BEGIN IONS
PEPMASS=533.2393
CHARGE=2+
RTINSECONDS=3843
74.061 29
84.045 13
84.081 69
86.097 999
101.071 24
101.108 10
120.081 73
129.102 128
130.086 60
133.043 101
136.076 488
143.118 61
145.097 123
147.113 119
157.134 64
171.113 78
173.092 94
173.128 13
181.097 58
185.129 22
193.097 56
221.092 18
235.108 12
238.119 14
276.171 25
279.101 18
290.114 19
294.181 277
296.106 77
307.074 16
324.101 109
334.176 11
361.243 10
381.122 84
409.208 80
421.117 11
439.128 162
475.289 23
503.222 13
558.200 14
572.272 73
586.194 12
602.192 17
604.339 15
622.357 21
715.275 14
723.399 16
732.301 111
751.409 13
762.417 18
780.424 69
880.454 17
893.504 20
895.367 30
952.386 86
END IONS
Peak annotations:
* 147.113 = y1 +K
* 294.181 = y2 +F
* 409.208 = y3 +D
* 572.272 = y4 +Y
* 732.301 = y5 +C(cam)
* 895.367 = y6 +Y
* 952.386 = y7 +G
* 171.113 = b2 +LG
* 334.176 = b3 +Y
* 129.102 = y1-H2O
* 130.086 = y1-NH3
* 276.171 = y2-H2O
* 715.275 = y5-NH3
* 143.118 = a2
* 193.097 = internal GY-CO
* 221.092 = internal GY
* 296.106 = internal YC(cam)-CO
* 324.101 = internal YC(cam)
* 381.122 = internal GYC(cam)
* 439.128 = internal C(cam)YD
* 586.194 = internal C(cam)YDF
* 602.192 = internal YC(cam)YD
* 84.081 = K-NH3 immonium
* 86.097 = L/I immonium
* 101.108 = K immonium
* 120.081 = F immonium
* 133.043 = C(cam) immonium
* 136.076 = Y immonium
Candidates, best first:
#1 LGYC(cam)YDFK [99%]
Modified residues: carbamidomethylation on C4; Molecular formula: C50H68N10O14S; Theoretical neutral mass: 1064.4637 Da; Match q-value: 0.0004; Observed mass: 1064.464 Da; Order not fixed by the main ion series: none

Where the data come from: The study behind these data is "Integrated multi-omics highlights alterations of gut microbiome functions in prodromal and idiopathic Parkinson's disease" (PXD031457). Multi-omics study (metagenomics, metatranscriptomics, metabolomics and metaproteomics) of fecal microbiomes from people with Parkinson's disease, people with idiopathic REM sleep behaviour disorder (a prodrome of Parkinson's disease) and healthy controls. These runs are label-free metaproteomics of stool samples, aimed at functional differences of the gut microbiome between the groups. Recorded for this sample: organism: human gut metagenome; material: feces. Protease for the digest: trypsin. These spectra were measured on Q Exactive HF.